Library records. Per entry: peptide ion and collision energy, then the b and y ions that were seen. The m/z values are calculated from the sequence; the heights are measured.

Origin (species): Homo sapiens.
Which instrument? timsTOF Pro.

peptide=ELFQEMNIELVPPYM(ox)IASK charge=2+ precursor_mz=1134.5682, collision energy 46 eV
234.145, 1296 [y2+]
305.182, 967 [y3+]
390.202, 600 [b3+]
418.266, 948 [y4+]
518.261, 1277 [b4+]
565.301, 580 [y5+]
647.304, 1470 [b5+]
728.365, 464 [y6+]
778.344, 948 [b6+]
825.417, 1315 [y7+]
892.387, 600 [b7+]
922.470, 9999 [y8+]
1005.471, 2302 [b8+]
1021.539, 1025 [y9+]
1134.514, 561 [b9+]
1134.623, 193 [y10+]
1247.598, 754 [b10+]
1263.665, 851 [y11+]
1346.666, 1489 [b11+]
1490.792, 754 [y13+]

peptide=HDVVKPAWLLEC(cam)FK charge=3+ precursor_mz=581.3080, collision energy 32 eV
253.093, 7450 [b2+]
294.181, 2834 [y2+]
338.692, 3523 [b6++]
352.162, 2510 [b3+]
374.211, 3239 [b7++]
451.230, 5302 [b4+]
454.212, 2995 [y3+]
467.251, 3117 [b8++]
523.793, 4047 [b9++]
579.325, 2754 [b5+]
580.335, 1457 [b10++]
582.299, 3886 [y9++]
583.254, 4533 [y4+]
644.856, 2307 [b11++]
646.347, 2267 [y10++]
695.881, 3156 [y11++]
696.339, 9999 [y5+]
724.871, 2632 [b12++]
747.415, 2995 [b7+]
802.929, 2024 [y13++]
809.423, 2873 [y6+]
933.494, 850 [b8+]
995.502, 1538 [y7+]
1046.578, 2551 [b9+]
1066.539, 1983 [y8+]
1163.592, 1863 [y9+]

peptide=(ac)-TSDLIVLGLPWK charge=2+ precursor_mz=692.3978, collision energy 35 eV
231.098, 2119 [b2+]
333.192, 2717 [y2+]
346.124, 9999 [b3+]
430.245, 4729 [y3+]
459.209, 5595 [b4+]
543.329, 2391 [y4+]
572.293, 5327 [b5+]
600.350, 4619 [y5+]
671.361, 2391 [b6+]
713.434, 4184 [y6+]
784.445, 3205 [b7+]
812.503, 8153 [y7+]
841.467, 598 [b8+]
925.587, 3586 [y8+]
954.551, 543 [b9+]
1038.671, 2010 [y9+]

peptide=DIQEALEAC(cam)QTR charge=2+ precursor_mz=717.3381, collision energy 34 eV
357.177, 7319 [b3+]
404.225, 8412 [y3+]
486.219, 6098 [b4+]
557.257, 2683 [b5+]
564.256, 6464 [y4+]
635.293, 9999 [y5+]
670.341, 5732 [b6+]
764.336, 8900 [y6+]
877.420, 5000 [y7+]
948.457, 2683 [y8+]
1077.499, 3901 [y9+]

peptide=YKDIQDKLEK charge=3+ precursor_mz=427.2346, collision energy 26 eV
276.155, 4917 [y2+]
292.166, 7333 [b2+]
382.185, 3584 [b6++]
389.239, 3667 [y3+]
407.193, 1833 [b3+]
494.769, 9999 [y8++]
517.334, 3833 [y4+]
520.277, 5917 [b4+]
558.817, 7997 [y9++]
632.361, 3999 [y5+]
760.420, 2417 [y6+]
763.362, 5668 [b6+]
873.504, 1999 [y7+]
891.457, 1999 [b7+]
988.531, 3083 [y8+]

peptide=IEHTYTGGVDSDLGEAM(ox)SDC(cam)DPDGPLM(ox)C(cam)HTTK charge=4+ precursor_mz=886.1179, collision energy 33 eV
479.735, 5727 [b9++]
481.241, 3130 [b4+]
486.267, 3894 [y4+]
530.749, 2137 [y9++]
537.249, 7861 [b10++]
580.765, 4809 [b11++]
636.789, 4350 [y11++]
638.278, 9540 [b12++]
644.304, 3894 [b5+]
646.298, 4885 [y5+]
694.303, 2595 [y12++]
694.820, 3816 [b13++]
723.331, 7480 [b14++]
745.352, 3969 [b6+]
774.318, 4809 [y13++]
787.852, 3205 [b15++]
793.333, 992 [y6+]
802.373, 4655 [b7+]
823.371, 4045 [b16++]
831.831, 7099 [y14++]
859.394, 2976 [b8+]
875.347, 6869 [y15++]
940.404, 4655 [b18++]
948.865, 7021 [y16++]
958.463, 2137 [b9+]
984.384, 5649 [y17++]
1048.905, 1680 [y18++]
1060.491, 3130 [y9+]
1073.490, 840 [b10+]
1077.416, 9999 [y19++]
1077.933, 5952 [b20++]
1133.958, 1908 [y20++]
1135.447, 1680 [b21++]
1183.973, 4350 [b22++]
1191.471, 1680 [y21++]
1234.987, 5649 [y22++]
1272.571, 916 [y11+]
1275.549, 3435 [b12+]
1292.501, 3664 [y23++]
1388.633, 992 [b13+]
1449.580, 3589 [y27++]
1574.697, 763 [b15+]